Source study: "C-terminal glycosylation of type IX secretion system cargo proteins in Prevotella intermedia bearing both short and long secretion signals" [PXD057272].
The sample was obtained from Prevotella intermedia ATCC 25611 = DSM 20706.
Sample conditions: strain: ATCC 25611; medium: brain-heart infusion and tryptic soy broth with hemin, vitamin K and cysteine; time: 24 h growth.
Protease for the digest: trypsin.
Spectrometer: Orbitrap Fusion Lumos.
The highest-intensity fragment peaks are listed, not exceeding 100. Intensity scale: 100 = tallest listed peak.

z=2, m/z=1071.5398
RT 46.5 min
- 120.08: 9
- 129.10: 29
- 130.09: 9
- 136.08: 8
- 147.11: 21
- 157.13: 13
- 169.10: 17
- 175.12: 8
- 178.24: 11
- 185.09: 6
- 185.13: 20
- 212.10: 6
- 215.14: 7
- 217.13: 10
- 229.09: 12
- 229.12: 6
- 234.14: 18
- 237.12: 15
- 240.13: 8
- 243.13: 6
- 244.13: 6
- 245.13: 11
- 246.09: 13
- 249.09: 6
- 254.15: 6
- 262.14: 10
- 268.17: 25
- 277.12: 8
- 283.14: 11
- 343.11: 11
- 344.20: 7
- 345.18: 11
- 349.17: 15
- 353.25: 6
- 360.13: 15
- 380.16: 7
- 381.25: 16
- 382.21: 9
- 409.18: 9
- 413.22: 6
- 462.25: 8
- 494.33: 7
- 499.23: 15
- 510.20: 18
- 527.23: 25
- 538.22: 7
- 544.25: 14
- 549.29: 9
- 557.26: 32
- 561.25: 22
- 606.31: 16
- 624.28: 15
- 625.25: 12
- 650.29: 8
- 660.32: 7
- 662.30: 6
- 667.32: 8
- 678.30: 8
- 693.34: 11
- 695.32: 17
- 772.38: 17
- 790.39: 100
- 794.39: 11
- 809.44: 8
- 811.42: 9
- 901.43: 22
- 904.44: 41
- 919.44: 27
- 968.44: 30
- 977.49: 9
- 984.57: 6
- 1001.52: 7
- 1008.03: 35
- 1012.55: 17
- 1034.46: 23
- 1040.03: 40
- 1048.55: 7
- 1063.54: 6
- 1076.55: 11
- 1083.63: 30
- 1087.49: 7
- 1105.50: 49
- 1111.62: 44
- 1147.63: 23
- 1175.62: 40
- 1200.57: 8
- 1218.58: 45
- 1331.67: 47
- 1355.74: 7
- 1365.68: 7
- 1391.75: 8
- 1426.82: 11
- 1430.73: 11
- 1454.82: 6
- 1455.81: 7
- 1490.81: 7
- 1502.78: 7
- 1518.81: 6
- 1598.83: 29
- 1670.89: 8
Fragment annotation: 147.11 -> y1; 234.14 -> y2; 349.17 -> y3; 462.25 -> y4; 549.29 -> y5; 606.31 -> y6; 693.34 -> y7; 790.39 -> y8; 919.44 -> y9; 1034.46 -> y10; 1105.50 -> y11; 1218.58 -> y12; 1331.67 -> y13; 1430.73 -> y14; 1598.83 -> y16; 185.13 -> b2; 544.25 -> b5; 811.42 -> b8; 129.10 -> y1-H2O; 130.09 -> y1-NH3; 772.38 -> y8-H2O; 901.43 -> y9-H2O; 1087.49 -> y11-H2O; 1200.57 -> y12-H2O; 527.23 -> b5-NH3; 624.28 -> b6-NH3; 695.32 -> b7-NH3; 794.39 -> b8-NH3; 157.13 -> a2; 268.17 -> PAV internal; 283.14 -> NPA internal; 345.18 -> SGSL internal; 360.13 -> MNN internal; 381.25 -> PAVI internal; 382.21 -> NPAV internal; 494.33 -> PAVIL internal; 557.26 -> PSGSLD internal
Sequence: ALMNNPAVILADEPSGSLDSK, very strong
Modifications: none; Chemical formula: C91H152N24O33S; Calculated mass: 2141.0674 Da; Mass error: -1.1 ppm; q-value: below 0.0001; Order taken from the database: A1-L2, M3-N5, P6-A7
Probable second peptide in the scan: RLM[Oxidation]EFLGNVVPFVSEM[Oxidation]DK/2 at m/z 1072.03, with 262.14 -> y2; 409.18 -> y3; 538.22 -> y4; 625.25 -> y5; 968.44 -> y8; 977.49 -> b8; 1076.55 -> b9; 1175.62 -> b10; 1518.81 -> b13